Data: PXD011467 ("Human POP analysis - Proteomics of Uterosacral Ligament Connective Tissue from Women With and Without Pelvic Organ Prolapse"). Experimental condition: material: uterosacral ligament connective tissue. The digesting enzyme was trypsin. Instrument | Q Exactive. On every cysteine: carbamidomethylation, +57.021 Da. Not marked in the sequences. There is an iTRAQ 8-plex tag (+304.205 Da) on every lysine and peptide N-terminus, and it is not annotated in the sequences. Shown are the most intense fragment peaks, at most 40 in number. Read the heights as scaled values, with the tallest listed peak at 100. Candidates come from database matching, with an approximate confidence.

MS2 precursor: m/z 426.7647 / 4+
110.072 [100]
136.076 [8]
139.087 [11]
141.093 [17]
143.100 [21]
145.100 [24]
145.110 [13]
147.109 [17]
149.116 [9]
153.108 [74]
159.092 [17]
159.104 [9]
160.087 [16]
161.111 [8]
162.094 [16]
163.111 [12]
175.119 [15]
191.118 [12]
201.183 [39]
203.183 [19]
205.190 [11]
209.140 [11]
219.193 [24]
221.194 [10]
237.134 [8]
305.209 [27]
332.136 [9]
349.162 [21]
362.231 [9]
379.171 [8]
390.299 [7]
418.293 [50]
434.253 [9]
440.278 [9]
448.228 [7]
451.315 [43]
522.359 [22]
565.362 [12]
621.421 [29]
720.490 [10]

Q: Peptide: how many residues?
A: It contains 10 residues.

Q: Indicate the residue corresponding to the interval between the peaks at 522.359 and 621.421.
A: The residue matching the gap of 99.062 is valine (V), residue mass 99.068.

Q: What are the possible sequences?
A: IFAPNHVVAK
Posterior probability: 99%
Other possibilities: -

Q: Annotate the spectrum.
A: [(451.32, "y1 +K"), (522.36, "y2 +A"), (621.42, "y3 +V"), (720.49, "y4 +V"), (418.29, "b1 +I"), (565.36, "b2 +F"), (390.30, "a1"), (349.16, "internal PNH"), (448.23, "internal PNHV"), (110.07, "imm(H)"), (305.21, "tag ion")]